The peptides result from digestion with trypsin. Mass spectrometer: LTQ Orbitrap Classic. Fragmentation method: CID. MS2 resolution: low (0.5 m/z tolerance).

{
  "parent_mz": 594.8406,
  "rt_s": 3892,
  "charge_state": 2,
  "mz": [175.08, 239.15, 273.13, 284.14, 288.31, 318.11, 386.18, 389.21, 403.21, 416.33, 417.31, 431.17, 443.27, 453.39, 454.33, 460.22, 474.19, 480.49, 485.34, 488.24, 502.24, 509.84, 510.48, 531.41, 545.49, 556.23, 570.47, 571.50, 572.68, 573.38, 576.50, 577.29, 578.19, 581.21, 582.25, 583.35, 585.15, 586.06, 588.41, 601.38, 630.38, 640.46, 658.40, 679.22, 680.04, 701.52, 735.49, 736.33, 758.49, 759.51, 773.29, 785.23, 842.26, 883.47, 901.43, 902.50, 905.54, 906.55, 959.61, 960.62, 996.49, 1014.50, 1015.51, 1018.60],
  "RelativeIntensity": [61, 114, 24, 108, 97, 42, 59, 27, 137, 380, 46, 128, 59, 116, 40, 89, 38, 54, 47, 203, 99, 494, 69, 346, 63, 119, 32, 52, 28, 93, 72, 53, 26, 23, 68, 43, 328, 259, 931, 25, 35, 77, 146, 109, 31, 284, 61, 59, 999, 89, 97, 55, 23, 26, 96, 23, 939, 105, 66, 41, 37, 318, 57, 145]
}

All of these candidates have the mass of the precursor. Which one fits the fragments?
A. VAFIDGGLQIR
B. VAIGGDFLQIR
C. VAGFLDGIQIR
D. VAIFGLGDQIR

D, namely VAIFGLGDQIR.

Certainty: 0.99
What each peak is: 175.08 = y1, 288.31 = y2, 416.33 = y3, 531.41 = y4, 588.41 = y5, 701.52 = y6, 758.49 = y7, 905.54 = y8, 453.39 = y8 2+, 1018.60 = y9, 509.84 = y9 2+, 545.49 = y10 2+, 284.14 = b3, 431.17 = b4, 488.24 = b5, 601.38 = b6, 658.40 = b7, 773.29 = b8, 901.43 = b9, 1014.50 = b10, 570.47 = y5-H2O, 640.46 = b7-H2O, 883.47 = b9-H2O, 996.49 = b10-H2O, 403.21 = a4, 573.38 = a6, 630.38 = a7, 417.31 = y3 isotope, 759.51 = y7 isotope, 902.50 = b9 isotope, 906.55 = y8 isotope, 1015.51 = b10 isotope